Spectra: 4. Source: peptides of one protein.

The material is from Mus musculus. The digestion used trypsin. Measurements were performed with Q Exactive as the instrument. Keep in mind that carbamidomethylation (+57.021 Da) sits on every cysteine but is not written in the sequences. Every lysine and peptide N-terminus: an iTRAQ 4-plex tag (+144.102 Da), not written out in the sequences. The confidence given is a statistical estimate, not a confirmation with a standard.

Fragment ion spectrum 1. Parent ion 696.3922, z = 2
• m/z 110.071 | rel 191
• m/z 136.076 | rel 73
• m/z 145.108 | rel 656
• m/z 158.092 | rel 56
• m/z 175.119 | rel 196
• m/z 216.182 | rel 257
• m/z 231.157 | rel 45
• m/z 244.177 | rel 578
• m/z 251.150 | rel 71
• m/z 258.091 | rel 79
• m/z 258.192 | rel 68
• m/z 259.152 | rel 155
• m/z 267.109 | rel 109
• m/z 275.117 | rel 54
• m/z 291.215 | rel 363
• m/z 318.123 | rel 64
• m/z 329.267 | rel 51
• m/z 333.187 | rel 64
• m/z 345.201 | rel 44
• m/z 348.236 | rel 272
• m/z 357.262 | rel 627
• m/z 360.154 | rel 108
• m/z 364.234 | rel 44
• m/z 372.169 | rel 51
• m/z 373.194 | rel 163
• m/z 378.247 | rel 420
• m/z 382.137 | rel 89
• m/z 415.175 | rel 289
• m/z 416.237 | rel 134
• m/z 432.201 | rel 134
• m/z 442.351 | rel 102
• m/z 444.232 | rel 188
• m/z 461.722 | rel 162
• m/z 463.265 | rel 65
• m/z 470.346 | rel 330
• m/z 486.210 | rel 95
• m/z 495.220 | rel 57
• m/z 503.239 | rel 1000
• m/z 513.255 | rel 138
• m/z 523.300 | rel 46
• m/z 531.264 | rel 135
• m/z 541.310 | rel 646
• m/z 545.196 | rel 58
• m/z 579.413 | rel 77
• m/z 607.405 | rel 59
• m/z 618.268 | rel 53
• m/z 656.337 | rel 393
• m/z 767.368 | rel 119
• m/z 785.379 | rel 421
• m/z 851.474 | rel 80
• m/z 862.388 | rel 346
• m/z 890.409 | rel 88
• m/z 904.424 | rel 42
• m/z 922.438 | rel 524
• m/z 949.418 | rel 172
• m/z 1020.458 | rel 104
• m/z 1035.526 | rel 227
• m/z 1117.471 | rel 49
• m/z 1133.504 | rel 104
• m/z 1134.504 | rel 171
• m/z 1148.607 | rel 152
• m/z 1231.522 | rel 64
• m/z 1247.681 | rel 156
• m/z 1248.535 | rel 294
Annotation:
291.215 → y1+ +K
378.247 → y2+ +S
541.310 → y3+ +Y
656.337 → y4+ +D
785.379 → y5+ +E
922.438 → y6+ +H
461.722 → y6++
1035.526 → y7+ +L
1148.607 → y8+ +I
244.177 → b1+ +V
357.262 → b2+ +I
470.346 → b3+ +L
607.405 → b4+ +H
851.474 → b6+ +ED
523.300 → y3-H2O+
767.368 → y5-H2O+
904.424 → y6-H2O+
216.182 → a1+
329.267 → a2+
442.351 → a3+
579.413 → a4+
251.150 → internal LH
267.109 → internal HE
364.234 → internal ILH
382.137 → internal HED
495.220 → internal LHED
545.196 → internal HEDY
110.071 → imm(H)
136.076 → imm(Y)
145.108 → cleaved tag
Best hit: VILHEDYSK (high, 99%)

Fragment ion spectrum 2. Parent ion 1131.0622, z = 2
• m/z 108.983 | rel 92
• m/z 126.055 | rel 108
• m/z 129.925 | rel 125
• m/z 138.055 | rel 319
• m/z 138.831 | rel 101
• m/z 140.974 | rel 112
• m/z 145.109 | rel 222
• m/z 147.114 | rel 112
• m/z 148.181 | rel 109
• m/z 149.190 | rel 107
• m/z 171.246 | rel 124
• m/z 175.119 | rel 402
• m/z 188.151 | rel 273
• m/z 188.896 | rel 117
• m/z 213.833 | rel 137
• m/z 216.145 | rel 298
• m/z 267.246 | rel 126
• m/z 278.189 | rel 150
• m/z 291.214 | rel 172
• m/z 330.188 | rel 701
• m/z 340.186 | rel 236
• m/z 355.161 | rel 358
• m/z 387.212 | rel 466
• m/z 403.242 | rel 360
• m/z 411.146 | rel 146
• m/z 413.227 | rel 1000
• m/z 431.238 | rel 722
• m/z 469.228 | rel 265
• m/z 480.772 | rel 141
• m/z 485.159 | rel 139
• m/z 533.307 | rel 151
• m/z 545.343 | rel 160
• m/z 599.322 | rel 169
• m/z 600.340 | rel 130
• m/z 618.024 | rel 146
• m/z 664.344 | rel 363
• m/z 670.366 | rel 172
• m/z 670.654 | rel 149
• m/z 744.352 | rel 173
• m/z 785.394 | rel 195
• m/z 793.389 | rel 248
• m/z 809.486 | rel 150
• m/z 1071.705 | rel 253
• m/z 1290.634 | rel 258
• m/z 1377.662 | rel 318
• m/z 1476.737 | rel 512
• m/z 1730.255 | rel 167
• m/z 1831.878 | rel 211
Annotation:
175.119 → y1+ +R
533.307 → y5+
664.344 → y6+ +M
793.389 → y7+ +E
1290.634 → y12+
1377.662 → y13+ +S
1476.737 → y14+ +V
216.145 → b1+ +A
330.188 → b2+ +N
431.238 → b3+ +T
599.322 → b5+ +PA
670.366 → b6+ +A
785.394 → b7+ +D
413.227 → b3-H2O+
188.151 → a1+
403.242 → a3+
340.186 → internal PLE
355.161 → internal PAAD
469.228 → internal PLEE
145.109 → cleaved tag
Best hit: ANTPAADVSSAPLEEMASSLR (high, 99%)

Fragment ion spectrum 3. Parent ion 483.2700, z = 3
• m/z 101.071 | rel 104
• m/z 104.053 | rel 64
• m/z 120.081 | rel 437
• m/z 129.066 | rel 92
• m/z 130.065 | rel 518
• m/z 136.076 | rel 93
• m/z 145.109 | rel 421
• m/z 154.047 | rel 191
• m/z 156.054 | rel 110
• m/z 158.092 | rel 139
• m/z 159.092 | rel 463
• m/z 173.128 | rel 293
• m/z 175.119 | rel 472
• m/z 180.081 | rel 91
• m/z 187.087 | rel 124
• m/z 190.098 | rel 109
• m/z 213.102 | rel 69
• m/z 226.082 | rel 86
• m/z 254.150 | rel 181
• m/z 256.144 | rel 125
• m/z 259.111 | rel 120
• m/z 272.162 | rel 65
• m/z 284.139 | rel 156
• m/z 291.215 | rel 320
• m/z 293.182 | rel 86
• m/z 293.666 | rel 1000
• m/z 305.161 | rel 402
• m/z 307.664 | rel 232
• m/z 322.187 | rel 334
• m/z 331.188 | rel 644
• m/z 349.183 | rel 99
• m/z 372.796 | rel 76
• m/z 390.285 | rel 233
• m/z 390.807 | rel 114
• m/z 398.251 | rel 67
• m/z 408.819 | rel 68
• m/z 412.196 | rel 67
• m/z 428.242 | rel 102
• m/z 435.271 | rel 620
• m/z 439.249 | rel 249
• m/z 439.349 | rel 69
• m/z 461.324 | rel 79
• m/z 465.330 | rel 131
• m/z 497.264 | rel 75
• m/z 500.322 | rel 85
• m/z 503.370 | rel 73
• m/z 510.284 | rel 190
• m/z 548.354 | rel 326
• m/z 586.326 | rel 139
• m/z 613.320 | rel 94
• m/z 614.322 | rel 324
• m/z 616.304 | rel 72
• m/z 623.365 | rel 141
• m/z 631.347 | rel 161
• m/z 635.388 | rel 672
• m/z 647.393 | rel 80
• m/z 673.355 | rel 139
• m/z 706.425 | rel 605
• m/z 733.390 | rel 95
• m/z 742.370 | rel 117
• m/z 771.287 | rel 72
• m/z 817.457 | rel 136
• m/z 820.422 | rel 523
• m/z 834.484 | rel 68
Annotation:
175.119 → y1+ +R
322.187 → y2+ +F
435.271 → y3+ +I
548.354 → y4+ +L
635.388 → y5+ +S
706.425 → y6+ +A
834.484 → y7+ +Q
331.188 → b1+ +W
428.242 → b2+ +P
614.322 → b3+ +W
158.092 → y1-NH3+
305.161 → y2-NH3+
817.457 → y7-NH3+
586.326 → a3+
254.150 → internal ASL-H2O
256.144 → internal PW-CO
272.162 → internal ASL
284.139 → internal PW
412.196 → internal PWQ
101.071 → imm(Q)
120.081 → imm(F)
159.092 → imm(W)
145.109 → cleaved tag
Best hit: WPWQASLIFR (high, 99%)

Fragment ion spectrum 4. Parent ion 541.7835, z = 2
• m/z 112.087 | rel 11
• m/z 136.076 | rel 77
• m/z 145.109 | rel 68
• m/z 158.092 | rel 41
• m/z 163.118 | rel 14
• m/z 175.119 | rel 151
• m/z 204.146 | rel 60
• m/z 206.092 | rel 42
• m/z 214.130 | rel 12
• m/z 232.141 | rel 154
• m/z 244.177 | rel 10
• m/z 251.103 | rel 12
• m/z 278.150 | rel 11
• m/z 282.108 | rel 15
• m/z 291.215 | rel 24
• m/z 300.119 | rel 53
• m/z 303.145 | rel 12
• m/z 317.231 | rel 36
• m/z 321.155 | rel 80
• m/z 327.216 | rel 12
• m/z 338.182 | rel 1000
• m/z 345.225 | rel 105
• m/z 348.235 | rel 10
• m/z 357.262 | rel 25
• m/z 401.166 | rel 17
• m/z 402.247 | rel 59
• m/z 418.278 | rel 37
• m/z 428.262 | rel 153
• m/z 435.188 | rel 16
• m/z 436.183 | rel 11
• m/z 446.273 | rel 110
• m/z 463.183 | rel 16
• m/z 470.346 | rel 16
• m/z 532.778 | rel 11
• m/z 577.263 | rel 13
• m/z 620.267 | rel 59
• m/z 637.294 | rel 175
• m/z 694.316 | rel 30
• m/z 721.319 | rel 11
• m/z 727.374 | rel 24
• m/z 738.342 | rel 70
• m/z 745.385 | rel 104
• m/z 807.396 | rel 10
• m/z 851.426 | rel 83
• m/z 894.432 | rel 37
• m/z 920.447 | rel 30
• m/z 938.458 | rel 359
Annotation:
175.119 → y1+ +R
338.182 → y2+ +Y
637.294 → y5+ +PSD
738.342 → y6+ +T
851.426 → y7+ +L
232.141 → b1+ +S
345.225 → b2+ +L
446.273 → b3+ +T
745.385 → b6+ +PSD
158.092 → y1-NH3+
321.155 → y2-NH3+
436.183 → y3-NH3+
620.267 → y5-NH3+
721.319 → y6-NH3+
327.216 → b2-H2O+
428.262 → b3-H2O+
727.374 → b6-H2O+
204.146 → a1+
317.231 → a2+
418.278 → a3+
532.778 → p-H2O++
282.108 → internal PSD-H2O
300.119 → internal PSD
401.166 → internal TPSD
463.183 → internal PSDY
112.087 → imm(R-NH3)
136.076 → imm(Y)
145.109 → cleaved tag
Best hit: SLTPSDYR (high, 99%)

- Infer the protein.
  Inactive serine protease 39 (Prss39, O70169).

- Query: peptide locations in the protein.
  WPWQASLIFR (79-88), SLTPSDYR (113-120), VILHEDYSK (143-151), ANTPAADVSSAPLEEMASSLR (312-332).

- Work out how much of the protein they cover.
  13% of the protein: 48 of 367 residues.